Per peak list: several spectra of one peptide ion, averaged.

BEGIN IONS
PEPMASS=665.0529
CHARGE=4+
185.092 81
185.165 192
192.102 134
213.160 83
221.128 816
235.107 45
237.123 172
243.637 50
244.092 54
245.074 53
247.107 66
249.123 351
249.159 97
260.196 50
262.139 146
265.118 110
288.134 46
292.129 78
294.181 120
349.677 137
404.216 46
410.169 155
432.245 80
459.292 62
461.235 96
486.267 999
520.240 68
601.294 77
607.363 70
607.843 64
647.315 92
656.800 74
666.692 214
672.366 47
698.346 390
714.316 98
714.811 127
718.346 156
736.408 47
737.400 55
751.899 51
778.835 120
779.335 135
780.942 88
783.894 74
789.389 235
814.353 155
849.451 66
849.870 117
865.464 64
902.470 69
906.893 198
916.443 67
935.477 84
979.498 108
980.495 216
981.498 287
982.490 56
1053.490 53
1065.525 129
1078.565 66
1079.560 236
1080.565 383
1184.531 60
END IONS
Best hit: DEVDRTVTHMQDEAANFPDPVDR [99%]
Modifications: none
Formula: C110H169N33O42S
Protein: RNA polymerase-binding transcription factor DksA (dksA, P0ABS1)
Species: Escherichia coli
Assignments: 486.27 is y4 | 698.35 is y6 | 906.89 is b16^2+ | 814.35 is b14^2+ | 349.68 is y6^2+ | 779.34 is b13^2+ 13C | 714.81 is b12^2+ 13C | 778.84 is b13^2+ | 849.87 is b15^2+ | 714.32 is b12^2+ | 601.29 is y5 | 656.80 is b11^2+ | 916.44 is b8 | 1184.53 is b10 | 1053.49 is b9 | 245.07 is b2 | 243.64 is y4^2+

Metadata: Species: Escherichia coli. Fragmentation: HCD.